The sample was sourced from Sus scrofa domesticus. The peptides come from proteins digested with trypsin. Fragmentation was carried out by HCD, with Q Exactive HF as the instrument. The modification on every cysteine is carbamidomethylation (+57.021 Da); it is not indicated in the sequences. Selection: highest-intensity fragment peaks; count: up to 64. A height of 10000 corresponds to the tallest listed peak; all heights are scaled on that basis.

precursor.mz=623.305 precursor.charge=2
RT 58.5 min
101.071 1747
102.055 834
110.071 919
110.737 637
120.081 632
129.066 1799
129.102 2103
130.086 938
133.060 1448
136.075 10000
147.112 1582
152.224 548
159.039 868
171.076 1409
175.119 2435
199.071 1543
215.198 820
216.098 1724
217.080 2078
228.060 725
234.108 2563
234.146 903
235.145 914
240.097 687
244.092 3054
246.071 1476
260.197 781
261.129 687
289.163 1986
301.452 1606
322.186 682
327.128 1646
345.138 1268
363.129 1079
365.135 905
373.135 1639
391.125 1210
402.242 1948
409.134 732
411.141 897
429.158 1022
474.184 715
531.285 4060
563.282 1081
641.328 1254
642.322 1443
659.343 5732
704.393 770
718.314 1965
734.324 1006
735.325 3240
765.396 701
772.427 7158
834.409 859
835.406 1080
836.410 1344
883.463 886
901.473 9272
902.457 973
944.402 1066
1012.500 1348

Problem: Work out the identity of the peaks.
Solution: {"immonium Q": 101.071, "a1": 102.055, "y1": 175.119, "a2": 216.098, "b2": 244.092, "y2": 289.163, "b3-H2O": 327.128, "b3": 345.138, "y3": 402.242, "y4": 531.285, "y5-H2O": 642.322, "y7-H2O": 883.463, "y7": 901.473}

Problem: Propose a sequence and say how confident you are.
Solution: ENTQIEELNR (99%)

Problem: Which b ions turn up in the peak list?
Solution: b2 and b3.

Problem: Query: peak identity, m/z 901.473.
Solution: m/z 901.473 represents y7, namely the last 7 residues (QIEELNR), charge 1+.

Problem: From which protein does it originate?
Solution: FYVE and coiled-coil domain-containing protein 1 (FYCO1, A0A8D1HG04), residues 414 to 423 (shared; other genes: 1).

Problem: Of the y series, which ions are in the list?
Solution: y1, y2, y3, y4 and y7.